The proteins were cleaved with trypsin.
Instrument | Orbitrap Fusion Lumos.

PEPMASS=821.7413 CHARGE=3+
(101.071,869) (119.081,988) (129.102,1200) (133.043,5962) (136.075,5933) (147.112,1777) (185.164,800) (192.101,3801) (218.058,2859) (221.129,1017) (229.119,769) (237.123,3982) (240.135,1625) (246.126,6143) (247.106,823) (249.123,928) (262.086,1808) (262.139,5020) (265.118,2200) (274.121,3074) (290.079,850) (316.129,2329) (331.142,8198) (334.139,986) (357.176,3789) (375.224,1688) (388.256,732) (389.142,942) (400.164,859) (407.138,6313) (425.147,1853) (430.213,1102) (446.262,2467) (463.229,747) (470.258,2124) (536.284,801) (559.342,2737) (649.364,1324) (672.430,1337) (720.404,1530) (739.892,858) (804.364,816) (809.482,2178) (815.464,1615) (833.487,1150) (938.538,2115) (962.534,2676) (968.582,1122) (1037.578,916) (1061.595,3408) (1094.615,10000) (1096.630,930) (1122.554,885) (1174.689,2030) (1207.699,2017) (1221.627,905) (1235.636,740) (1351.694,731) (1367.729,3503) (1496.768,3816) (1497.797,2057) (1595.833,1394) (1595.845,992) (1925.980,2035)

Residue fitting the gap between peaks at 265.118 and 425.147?
The difference is 160.029, which corresponds to cysteine (C) with carbamidomethylation, residue mass 160.031.

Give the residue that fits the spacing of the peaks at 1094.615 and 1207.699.
The gap is 113.084, which matches leucine or isoleucine (L/I), residue mass 113.084.

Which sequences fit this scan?
YTC[+57.0215]LGC[+57.0215]LVEC[+57.0215]IGVEHILAIDK
Reliability: 0.99
Other candidates: none in contention

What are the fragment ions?
1094.615: y10
331.142: int C[+57.0215]LG
407.138: b3-H2O
246.126: int C[+57.0215]L-CO
133.043: C(cam) immonium
136.075: Y immonium
262.139: y2
237.123: a2
1496.768: y13
1367.729: y12
274.121: int C[+57.0215]L
218.058: int GC[+57.0215]
559.342: y5
446.262: y4
265.118: b2
809.482: y7
938.538: y8
1925.980: y17
1207.699: y11
425.147: b3
262.086: int TC[+57.0215]
147.112: y1
375.224: y3
672.430: y6
129.102: y1-H2O
430.213: int GC[+57.0215]LV
1595.845: y14
739.892: y13-H2O++
290.079: int EC[+57.0215]
247.106: b2-H2O
229.119: int VE

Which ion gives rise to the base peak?
The identity of the m/z 1094.615 peak is y10: the last 10 residues (GVEHILAIDK), charge 1+.